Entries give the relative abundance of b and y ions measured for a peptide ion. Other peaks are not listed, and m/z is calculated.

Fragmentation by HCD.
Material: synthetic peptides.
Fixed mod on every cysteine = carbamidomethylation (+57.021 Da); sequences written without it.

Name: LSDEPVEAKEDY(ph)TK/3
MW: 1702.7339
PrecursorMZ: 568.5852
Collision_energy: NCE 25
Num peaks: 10
147.113 60 y1
201.123 220 b2
316.150 20 b3
445.193 20 b4
630.281 539 y10^2
694.803 110 y11^2
752.316 789 y12^2
795.832 999 y13^2
934.392 30 y7
1063.434 70 y8

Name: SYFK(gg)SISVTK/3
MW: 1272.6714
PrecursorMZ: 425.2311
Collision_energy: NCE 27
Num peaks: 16
147.113 220 y1
217.634 30 y4^2
248.160 490 y2
251.103 509 b2
274.176 20 y5^2
320.658 30 b4^2
347.229 130 y3
434.261 999 y4
438.761 150 y7^2
512.295 849 y8^2
547.345 170 y5
593.827 30 y9^2
634.377 719 y6
640.309 40 b4
727.341 70 b5
876.515 60 y7

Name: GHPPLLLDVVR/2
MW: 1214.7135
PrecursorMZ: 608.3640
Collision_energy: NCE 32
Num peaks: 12
175.119 30 y1
195.088 470 b2
292.140 30 b3
373.256 70 y3
462.797 160 y8^2
488.283 30 y4
511.324 999 y9^2
601.367 50 y5
714.451 80 y6
827.535 60 y7
924.588 230 y8
1021.640 490 y9

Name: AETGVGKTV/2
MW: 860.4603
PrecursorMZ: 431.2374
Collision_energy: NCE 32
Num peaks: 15
118.086 106 y1
201.087 999 b2
219.134 242 y2
252.163 30 y5^2
280.674 15 y6^2
302.135 91 b3
331.198 61 y7^2
347.229 197 y3
359.156 45 b4
404.250 878 y4
503.319 257 y5
560.340 500 y6
661.388 590 y7
744.389 45 b8
790.430 15 y8

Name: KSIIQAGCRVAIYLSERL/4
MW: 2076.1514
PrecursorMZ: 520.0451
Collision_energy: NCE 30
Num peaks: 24
132.102 180 y1
252.642 30 y4^2
285.684 20 b5^2
288.203 50 y2
309.184 70 y5^2
329.218 30 b3
390.716 40 y6^2
395.557 10 b11^3
417.246 80 y3
442.302 60 b4
504.278 909 y4
507.779 30 b9^2
557.313 90 b10^2
570.361 20 b5
592.832 589 b11^2
597.326 10 b16^3
617.362 380 y5
649.374 999 b12^2
690.377 40 y11^2
718.888 60 y12^2
730.906 490 b13^2
754.406 90 y13^2
780.425 150 y6
787.448 60 b14^2

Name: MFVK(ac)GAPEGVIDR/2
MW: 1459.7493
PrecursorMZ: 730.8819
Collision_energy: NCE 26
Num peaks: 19
175.119 50 y1
279.116 360 b2
290.146 40 y2
378.185 120 b3
403.230 70 y3
542.293 200 y10^2
548.290 120 b4
559.320 70 y5
591.828 290 y11^2
605.312 30 b5
665.362 50 y12^2
676.349 120 b6
688.362 20 y6
785.415 809 y7
856.452 170 y8
913.474 999 y9
1058.534 20 b10
1083.579 440 y10
1182.648 170 y11

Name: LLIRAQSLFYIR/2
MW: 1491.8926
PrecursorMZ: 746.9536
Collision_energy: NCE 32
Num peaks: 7
175.119 999 y1
227.175 500 b2
926.509 250 y7
997.547 749 y8
1042.641 749 b9
1205.704 500 b10
1318.788 250 b11

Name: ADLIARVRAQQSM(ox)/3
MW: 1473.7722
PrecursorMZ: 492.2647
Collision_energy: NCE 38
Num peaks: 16
166.053 999 y1
187.071 462 b2
253.085 325 y2
300.155 300 b3
381.144 25 y3
413.239 50 b4
448.277 275 b8^2
483.796 87 b9^2
531.777 125 y9^2
547.825 575 b10^2
588.319 312 y10^2
611.854 662 b11^2
640.378 87 b6
644.861 362 y11^2
655.370 175 b12^2
702.375 250 y12^2

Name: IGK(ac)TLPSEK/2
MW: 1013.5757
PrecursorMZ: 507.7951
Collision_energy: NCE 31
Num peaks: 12
147.113 70 y1
171.113 90 b2
276.155 50 y2
341.218 280 b3
363.187 80 y3
422.742 210 y7^2
451.253 50 y8^2
460.240 999 y4
573.324 240 y5
674.372 639 y6
844.477 180 y7
901.499 939 y8

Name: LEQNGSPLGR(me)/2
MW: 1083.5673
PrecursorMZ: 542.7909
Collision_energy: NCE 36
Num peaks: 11
189.135 290 y1
243.134 230 b2
246.156 200 y2
359.240 70 y3
371.193 50 b3
456.293 999 y4
543.325 400 y5
600.346 559 y6
714.389 649 y7
842.448 370 y8
971.490 80 y9

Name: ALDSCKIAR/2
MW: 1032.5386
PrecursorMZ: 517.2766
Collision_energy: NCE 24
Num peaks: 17
175.119 120 y1
185.128 300 b2
246.156 120 y2
300.155 180 b3
359.240 150 y3
367.703 390 y6^2
387.187 50 b4
425.216 939 y7^2
481.758 410 y8^2
487.335 150 y4
547.218 40 b5
647.366 180 y5
675.313 30 b6
734.398 330 y6
788.397 80 b7
849.425 999 y7
859.434 80 b8